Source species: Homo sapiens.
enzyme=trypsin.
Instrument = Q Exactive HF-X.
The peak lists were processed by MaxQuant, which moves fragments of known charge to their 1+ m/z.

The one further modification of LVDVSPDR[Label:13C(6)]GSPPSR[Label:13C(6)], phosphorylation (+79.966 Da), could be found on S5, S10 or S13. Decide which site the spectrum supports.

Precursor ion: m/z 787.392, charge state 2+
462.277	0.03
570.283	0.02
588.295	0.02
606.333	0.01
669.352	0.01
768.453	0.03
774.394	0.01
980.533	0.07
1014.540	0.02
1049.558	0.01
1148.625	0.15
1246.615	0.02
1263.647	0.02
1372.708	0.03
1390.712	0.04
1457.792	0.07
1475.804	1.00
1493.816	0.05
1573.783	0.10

It sits on S5: LVDVS[Phospho]PDR[Label:13C(6)]GSPPSR[Label:13C(6)]. Looking at y(6) at 606.333, y(7) at 768.453 and y(9) at 980.533, the match is with S5, not with S10. For y(4) at 462.277, y(7) at 768.453 and y(9) at 980.533, S5 gives a match and placement on S13 gives none.

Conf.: 99%
Peak labels: y(4) (462.28); y(6) (606.33); y(7) (768.45); y(9) (980.53); b(10)-H3PO4 (1014.54); y(10)-H3PO4 (1049.56); y(11)-H3PO4 (1148.63); y(12)-H3PO4 (1263.65); precursor (1573.78)